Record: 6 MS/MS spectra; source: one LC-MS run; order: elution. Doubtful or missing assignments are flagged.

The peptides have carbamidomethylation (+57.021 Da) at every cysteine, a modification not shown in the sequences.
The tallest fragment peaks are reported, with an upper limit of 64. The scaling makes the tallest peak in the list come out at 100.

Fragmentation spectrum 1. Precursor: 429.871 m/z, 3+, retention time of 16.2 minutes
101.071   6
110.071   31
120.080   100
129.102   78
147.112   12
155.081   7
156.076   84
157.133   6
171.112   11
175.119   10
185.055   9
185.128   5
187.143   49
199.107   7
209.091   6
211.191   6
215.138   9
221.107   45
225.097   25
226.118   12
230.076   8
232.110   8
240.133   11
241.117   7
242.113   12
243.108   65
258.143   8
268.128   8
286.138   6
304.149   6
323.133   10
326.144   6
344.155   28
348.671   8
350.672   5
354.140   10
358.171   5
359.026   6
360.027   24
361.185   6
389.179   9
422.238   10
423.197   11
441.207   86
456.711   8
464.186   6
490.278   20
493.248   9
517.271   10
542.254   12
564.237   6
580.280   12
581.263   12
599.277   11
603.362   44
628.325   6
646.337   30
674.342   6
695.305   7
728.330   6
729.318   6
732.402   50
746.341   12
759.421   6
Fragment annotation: y1 +H = 156.08, y2 +S = 243.11, y3 +T = 344.16, y4 +P = 441.21, y4++ = 221.11, y5 +T = 542.25, b2 +DN = 230.08, b3 +K = 358.17, b6 +PGS = 599.28, b7 +F = 746.34, y2-H2O = 225.10, y3-H2O = 326.14, y4-H2O = 423.20, y9-H2O++ = 456.71, b6-H2O = 581.26, b7-H2O = 728.33, b7-NH3 = 729.32, internal PG = 155.08, internal TP-CO = 171.11, internal TP = 199.11, internal PGS = 242.11, internal PTS-H2O = 268.13, internal PTS = 286.14, internal PGSF = 389.18, imm H = 110.07, imm F = 120.08
Best candidate: DNKPGSFTPTSH
Conf.: 0.99
Next best: -
Explained intensity: 54%
Backbone bonds with an ion: 8 of 11
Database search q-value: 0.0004
From protein: Uncharacterized protein LOC116294986 (LOC116294986, A0A6P8HTI4)
Specificity: one end was not made by the enzyme

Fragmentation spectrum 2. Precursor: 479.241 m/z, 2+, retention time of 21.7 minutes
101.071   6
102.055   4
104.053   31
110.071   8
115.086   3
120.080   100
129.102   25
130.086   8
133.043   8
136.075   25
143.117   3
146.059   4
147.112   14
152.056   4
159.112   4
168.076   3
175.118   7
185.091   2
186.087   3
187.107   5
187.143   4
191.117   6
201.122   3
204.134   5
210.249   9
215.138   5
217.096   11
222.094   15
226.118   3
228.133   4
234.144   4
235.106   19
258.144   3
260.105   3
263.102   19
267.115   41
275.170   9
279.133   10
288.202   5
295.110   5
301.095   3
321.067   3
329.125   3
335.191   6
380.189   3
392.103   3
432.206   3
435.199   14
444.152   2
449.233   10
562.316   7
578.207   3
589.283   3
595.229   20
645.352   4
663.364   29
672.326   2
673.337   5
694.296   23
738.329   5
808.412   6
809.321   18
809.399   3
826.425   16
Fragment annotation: y1 +K = 147.11, y2 +S = 234.14, y3 +T = 335.19, y4 +N = 449.23, y5 +L = 562.32, y6 +T = 663.36, y7 +Y = 826.43, b2 +MY = 295.11, y1-H2O = 129.10, y1-NH3 = 130.09, y4-NH3 = 432.21, y6-H2O = 645.35, y7-H2O = 808.41, y7-NH3 = 809.40, a2 = 267.12, imm M = 104.05, imm Y = 136.08
Best candidate: MYTLNTSK
Conf.: 0.99
Next best: -
Explained intensity: 37%
Backbone bonds with an ion: 7 of 7
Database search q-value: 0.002
From protein: Lethal(2) giant larvae protein homolog 1-like isoform X1 (LOC116296285, A0A6P8I5D4)
Specificity: one end was not made by the enzyme

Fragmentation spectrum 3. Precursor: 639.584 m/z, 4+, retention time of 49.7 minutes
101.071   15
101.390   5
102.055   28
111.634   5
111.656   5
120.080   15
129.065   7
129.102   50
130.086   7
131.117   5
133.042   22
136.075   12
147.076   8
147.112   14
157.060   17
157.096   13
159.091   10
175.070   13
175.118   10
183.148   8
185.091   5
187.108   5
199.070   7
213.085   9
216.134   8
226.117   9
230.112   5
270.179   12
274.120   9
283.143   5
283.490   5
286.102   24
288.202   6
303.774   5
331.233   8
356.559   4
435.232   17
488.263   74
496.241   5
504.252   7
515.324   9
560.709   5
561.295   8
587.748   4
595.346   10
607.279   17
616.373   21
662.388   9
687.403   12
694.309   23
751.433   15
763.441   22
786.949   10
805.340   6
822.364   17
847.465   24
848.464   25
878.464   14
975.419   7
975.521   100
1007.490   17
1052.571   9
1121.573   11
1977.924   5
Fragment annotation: y1 +R = 175.12, y3 +YP = 435.23, y5 +GD = 607.28, y6 +S = 694.31, y7 +Q = 822.36, b5++ = 270.18, b11++ = 595.35, b13++ +IA = 687.40, b14++ +Q = 751.43, b15++ +A = 786.95, y7-NH3 = 805.34, imm Q = 101.07, imm E = 102.06, imm C(cam) = 133.04, imm Y = 136.08
Best candidate: LSKPILTGLHEIAQACQSGDYPR selected as M+1
Conf.: 0.90
Next best: -
Explained intensity: 25%
Backbone bonds with an ion: 10 of 22
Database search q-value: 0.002
From protein: Protein transport protein Sec31A (LOC116289901, A0A6P8HC51)

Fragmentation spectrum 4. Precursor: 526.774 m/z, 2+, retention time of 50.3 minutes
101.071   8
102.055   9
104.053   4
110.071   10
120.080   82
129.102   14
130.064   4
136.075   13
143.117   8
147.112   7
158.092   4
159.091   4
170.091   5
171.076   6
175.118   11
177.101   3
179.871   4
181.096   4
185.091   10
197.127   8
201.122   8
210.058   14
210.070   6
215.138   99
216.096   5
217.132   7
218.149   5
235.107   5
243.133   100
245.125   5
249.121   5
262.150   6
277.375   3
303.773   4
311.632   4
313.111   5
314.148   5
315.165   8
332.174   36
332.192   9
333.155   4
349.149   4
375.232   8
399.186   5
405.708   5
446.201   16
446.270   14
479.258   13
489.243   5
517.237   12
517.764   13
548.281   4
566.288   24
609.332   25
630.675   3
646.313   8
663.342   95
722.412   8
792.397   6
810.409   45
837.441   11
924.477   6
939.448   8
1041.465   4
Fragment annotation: y1 +R = 175.12, y2 +S = 262.15, y3 +L = 375.23, y4 +A = 446.27, y5 +Y = 609.33, y6 +L = 722.41, y7 +D = 837.44, y8 +S = 924.48, b2 +QS = 216.10, y1-NH3 = 158.09, y2-NH3 = 245.13, b3-H2O = 313.11, a1 = 101.07, p-H2O++ = 517.76, imm Y = 136.08
Best candidate: QSDLYALSR
Conf.: 0.99
Next best: -
Explained intensity: 16%
Backbone bonds with an ion: 8 of 8
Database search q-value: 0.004
From protein: Aminopeptidase (LOC116307796, A0A6P8J852)
Specificity: one end was not made by the enzyme

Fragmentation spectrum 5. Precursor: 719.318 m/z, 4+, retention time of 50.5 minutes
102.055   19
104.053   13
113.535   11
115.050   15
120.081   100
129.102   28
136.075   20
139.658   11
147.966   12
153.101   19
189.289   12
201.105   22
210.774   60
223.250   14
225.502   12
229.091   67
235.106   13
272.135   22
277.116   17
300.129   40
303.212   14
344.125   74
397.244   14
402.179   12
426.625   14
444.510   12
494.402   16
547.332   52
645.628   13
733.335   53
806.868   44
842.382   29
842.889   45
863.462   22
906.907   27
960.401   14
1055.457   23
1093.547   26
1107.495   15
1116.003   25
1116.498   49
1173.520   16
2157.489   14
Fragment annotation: y2 +RK = 303.21, y4 +PF = 547.33, y8 = 1093.55, y11++ +EQD = 733.34, y12++ +F = 806.87, y13++ +A = 842.38, y14++ +E = 906.91, y18++ = 1116.00, y19++ +D = 1173.52, b2 +GG = 115.05, b3 +N = 229.09, b4 +A = 300.13, y1-H2O = 129.10, y18-NH3++ = 1107.50, a4 = 272.14, internal SF = 235.11, internal FE = 277.12, internal PMD = 344.13, imm E = 102.06, imm M = 104.05, imm F = 120.08, y13++ isotope = 842.89, y18++ isotope = 1116.50
Best candidate: GGNAPMDPSSFEAFEQDEECKPFRK selected as M+1
Conf.: 0.99
Next best: -
Explained intensity: 70%
Backbone bonds with an ion: 12 of 24
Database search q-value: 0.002
From protein: Glyoxalase 3-like (LOC116288450, A0A6P8HEU5)

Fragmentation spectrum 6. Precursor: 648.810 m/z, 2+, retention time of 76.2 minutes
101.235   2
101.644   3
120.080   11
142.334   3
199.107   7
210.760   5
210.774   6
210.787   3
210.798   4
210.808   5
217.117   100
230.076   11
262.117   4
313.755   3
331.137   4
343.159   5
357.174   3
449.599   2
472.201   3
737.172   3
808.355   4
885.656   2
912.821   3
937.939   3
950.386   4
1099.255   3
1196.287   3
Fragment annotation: y2 +PT = 217.12, b2 +DN = 230.08, b3 +L = 343.16, b4 +E = 472.20, y2-H2O = 199.11, b8-NH3 = 950.39, internal NF = 262.12, internal NLE = 357.17, imm F = 120.08
Best candidate: DNLENFSFLPT
Conf.: 0.70
Next best: -

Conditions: Organism(s): Actinia fragacea. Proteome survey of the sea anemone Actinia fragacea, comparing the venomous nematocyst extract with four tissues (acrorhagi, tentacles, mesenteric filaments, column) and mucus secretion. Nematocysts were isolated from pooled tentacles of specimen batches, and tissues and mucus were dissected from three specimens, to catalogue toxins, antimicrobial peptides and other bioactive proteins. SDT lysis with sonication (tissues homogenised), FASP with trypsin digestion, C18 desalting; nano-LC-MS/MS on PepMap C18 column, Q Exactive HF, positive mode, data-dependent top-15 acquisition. Recorded for this sample: extract: SDT buffer protein extract, trypsin digest. Proteolysis: trypsin. MS instrument: Q Exactive HF.